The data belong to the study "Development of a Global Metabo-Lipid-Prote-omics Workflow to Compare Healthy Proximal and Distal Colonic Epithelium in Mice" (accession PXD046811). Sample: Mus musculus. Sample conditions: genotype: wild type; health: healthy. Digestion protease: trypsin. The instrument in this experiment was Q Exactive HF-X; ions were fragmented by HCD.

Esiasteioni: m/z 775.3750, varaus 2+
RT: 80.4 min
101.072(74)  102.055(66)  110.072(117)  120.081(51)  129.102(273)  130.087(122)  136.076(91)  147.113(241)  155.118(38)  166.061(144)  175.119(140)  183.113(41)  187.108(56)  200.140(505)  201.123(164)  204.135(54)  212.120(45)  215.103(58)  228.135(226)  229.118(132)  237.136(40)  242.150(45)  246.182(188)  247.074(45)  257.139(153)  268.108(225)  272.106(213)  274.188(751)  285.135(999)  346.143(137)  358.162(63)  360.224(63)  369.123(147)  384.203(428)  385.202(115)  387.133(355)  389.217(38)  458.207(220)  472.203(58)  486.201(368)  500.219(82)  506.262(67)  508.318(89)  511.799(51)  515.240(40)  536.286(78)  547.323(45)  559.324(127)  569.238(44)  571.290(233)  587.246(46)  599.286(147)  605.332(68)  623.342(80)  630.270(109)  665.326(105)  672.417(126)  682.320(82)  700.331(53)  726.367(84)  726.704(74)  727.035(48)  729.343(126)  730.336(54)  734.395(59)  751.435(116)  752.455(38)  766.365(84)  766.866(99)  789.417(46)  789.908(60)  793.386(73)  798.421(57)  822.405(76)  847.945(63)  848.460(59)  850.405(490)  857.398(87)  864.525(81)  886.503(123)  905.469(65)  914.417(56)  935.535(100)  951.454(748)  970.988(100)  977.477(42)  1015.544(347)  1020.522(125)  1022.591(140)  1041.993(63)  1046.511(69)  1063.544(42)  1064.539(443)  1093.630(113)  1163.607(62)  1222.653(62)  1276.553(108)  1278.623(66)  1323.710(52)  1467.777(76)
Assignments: y1 +K (147.113), y7 (822.405), y9 +QI (1063.544), b2 +DL (229.118), b3 +E (358.162), b7 (857.398), y1-H2O (129.102), y1-NH3 (130.087), y9-NH3 (1046.511), a2 (201.123), precursor-H2O^2+ (766.365), precursor-NH3^2+ (766.866), immonium Q (101.072), immonium E (102.055)
What it could be:
1. DLEEQIETEMGKK (fairly high)
Modified residues: none | Elemental formula: C64H108N16O26S | Explained intensity: 12% | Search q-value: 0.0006 | Source protein: Coiled-coil domain-containing protein 22 (Ccdc22, Q9JIG7) | Protein positions: 586-598 | Organism: Mus musculus | Measured neutral mass: 1548.735 Da
Looks chimeric with: FHVMDVQGSTEASAIKDYVVK (3+), giving y2 (246.182), b2 (285.135), b3 (384.203), y4 (508.318), y5 (623.342), b5 (630.270), b6 (729.343), y6 (751.435), y7 (864.525), b8 (914.417), y9 (1022.591), y10 (1093.630), y12 (1323.710), y14 (1467.777)